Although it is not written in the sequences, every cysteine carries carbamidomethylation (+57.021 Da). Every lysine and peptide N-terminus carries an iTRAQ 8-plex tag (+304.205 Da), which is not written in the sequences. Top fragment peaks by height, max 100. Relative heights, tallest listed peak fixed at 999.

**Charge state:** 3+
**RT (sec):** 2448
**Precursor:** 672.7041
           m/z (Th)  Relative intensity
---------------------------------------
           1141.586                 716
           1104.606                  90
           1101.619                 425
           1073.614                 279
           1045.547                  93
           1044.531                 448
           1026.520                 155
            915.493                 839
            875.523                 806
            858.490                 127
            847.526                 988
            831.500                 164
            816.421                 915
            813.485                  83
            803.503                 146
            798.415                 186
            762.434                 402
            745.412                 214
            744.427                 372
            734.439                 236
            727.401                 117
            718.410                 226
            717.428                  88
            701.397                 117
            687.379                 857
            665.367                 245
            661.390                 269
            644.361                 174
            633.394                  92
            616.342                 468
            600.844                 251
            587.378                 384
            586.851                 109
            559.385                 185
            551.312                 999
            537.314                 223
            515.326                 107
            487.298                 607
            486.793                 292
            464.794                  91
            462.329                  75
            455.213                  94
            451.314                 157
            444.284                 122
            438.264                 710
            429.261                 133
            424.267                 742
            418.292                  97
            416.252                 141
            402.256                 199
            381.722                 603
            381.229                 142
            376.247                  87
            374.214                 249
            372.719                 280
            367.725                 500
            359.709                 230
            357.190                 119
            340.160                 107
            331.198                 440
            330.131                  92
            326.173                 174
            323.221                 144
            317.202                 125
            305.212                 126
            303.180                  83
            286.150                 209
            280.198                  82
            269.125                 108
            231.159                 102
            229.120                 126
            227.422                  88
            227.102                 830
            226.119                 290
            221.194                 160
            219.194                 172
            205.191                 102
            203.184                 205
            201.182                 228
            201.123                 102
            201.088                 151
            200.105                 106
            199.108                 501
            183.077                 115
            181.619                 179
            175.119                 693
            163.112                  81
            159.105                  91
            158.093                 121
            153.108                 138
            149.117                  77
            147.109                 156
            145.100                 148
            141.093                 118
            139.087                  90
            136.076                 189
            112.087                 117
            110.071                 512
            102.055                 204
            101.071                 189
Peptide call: RAETLPEVEAELAQR (confidence 99%)
PTMs: only the fixed ones; Formula: C79[13C]7H146N25[15N]O29; Theoretical neutral mass: 2015.0954 Da; From protein: PTPRF interacting protein alpha 1 (PPFIA1, A0A452DTE3)
Ions assigned: 175.119 [y(1)+], 303.180 [y(2)+], 374.214 [y(3)+], 487.298 [y(4)+], 616.342 [y(5)+], 687.379 [y(6)+], 816.421 [y(7)+], 915.493 [y(8)+], 1044.531 [y(9)+], 1141.586 [y(10)+], 231.159 [b(1)++], 661.390 [b(3)+], 331.198 [b(3)++], 762.434 [b(4)+], 381.722 [b(4)++], 875.523 [b(5)+], 438.264 [b(5)++], 486.793 [b(6)++], 1101.619 [b(7)+], 551.312 [b(7)++], 600.844 [b(8)++], 665.367 [b(9)++], 158.093 [y(1)-NH3+], 286.150 [y(2)-NH3+], 357.190 [y(3)-NH3+], 798.415 [y(7)-H2O+], 1026.520 [y(9)-H2O+], 515.326 [b(2)-NH3+], 644.361 [b(3)-NH3+], 744.427 [b(4)-H2O+], 745.412 [b(4)-NH3+], 372.719 [b(4)-H2O++], 858.490 [b(5)-NH3+], 429.261 [b(5)-H2O++], 633.394 [a(3)+], 847.526 [a(5)+], 183.077 [internal AE-H2O], 199.108 [internal PE-CO], 201.088 [internal AE], 201.123 [internal EV-CO], 227.102 [internal PE], 229.120 [internal EV], 326.173 [internal PEV], 330.131 [internal EAE], 455.213 [internal PEVE], 101.071 [Q immonium], 102.055 [E immonium], 112.087 [R-NH3 immonium], 305.212 [intact tag]

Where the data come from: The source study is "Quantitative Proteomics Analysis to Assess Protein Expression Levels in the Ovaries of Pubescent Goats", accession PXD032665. The sample analysed here came from Capra hircus. Sample details: strain: Anhui white goat; material: ovary; itraq mix: prepubertal and pubertal ovaries. Protein digestion was performed with trypsin. The experiment used Q Exactive HF as its mass spectrometer.